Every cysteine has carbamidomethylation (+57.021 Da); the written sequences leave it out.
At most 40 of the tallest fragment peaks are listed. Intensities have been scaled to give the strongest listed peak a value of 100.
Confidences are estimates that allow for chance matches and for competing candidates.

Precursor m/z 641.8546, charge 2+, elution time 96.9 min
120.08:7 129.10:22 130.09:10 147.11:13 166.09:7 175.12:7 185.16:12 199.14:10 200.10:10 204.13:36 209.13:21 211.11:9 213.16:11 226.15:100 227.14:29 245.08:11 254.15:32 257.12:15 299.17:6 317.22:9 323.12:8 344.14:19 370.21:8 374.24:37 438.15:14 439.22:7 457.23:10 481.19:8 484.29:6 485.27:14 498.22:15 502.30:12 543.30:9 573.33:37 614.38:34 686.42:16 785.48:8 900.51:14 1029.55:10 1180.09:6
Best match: [Delta:H(2)C(2)]-NIEDVIAQGIGK, probability 0.85; else something else, probability 0.15
PTMs: an acetaldehyde adduct on the N-terminus
Calculated monoisotopic mass: 1281.6929 Da
Precursor error: +1.4 ppm
Bond coverage: 10 of 11
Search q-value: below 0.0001
Protein match: Large ribosomal subunit protein P2 (RPLP2, P05387)
Residues the ladder does not order: N1-I2
Fragment assignments: y1 at 147.11, y2 at 204.13, y3 at 317.22, y4 at 374.24, y5 at 502.30, y6 at 573.33, y7 at 686.42, y8 at 785.48, y9 at 900.51, y10 at 1029.55, b2 at 254.15, b4 at 498.22, y1-H2O at 129.10, y1-NH3 at 130.09, y5-NH3 at 485.27, b4-NH3 at 481.19, a2 at 226.15, int(VI-CO) at 185.16, int(AQ) at 200.10, int(VI) at 213.16, int(ED) at 245.08, int(AQG) at 257.12, int(QGI) at 299.17, int(EDV) at 344.14, int(IAQG) at 370.21, int(IEDV) at 457.23

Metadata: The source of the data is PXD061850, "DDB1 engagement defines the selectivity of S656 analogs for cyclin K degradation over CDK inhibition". Derived from Homo sapiens. Conditions of this sample: strain: OCI-AML5; material: cells. Cleaved with trypsin. Mass spectrometer Q Exactive HF, fragmentation HCD.